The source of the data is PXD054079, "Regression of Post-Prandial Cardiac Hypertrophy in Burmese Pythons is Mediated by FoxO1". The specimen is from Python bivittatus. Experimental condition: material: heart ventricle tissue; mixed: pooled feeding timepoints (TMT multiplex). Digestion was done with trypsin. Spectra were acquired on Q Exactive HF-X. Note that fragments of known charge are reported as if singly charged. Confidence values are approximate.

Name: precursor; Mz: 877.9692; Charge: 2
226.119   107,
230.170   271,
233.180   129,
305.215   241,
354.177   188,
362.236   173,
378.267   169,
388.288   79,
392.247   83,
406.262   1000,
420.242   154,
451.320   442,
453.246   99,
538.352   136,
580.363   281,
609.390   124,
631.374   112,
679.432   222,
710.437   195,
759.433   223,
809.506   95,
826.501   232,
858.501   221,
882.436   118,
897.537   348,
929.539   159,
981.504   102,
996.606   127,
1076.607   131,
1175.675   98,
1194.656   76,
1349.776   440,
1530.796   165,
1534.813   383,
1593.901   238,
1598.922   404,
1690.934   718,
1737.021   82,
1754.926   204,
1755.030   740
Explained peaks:
451.320: y1+
538.352: y2+
609.390: y3+
710.437: y4+
809.506: y5+
420.242: b1+
882.436: b5-CH4SO+
981.504: b6-CH4SO+
392.247: a1+
1754.926: precursor+
305.215: whole tag
Best match: [TMTpro]-DMTM[Oxidation]FVTASK[TMTpro] (0.70); or [TMTpro]-DM[Oxidation]TMFVTASK[TMTpro] (0.20)
Too few site-determining ions to place the modification firmly.
Organism: Python bivittatus | Measured neutral mass: 1753.924 Da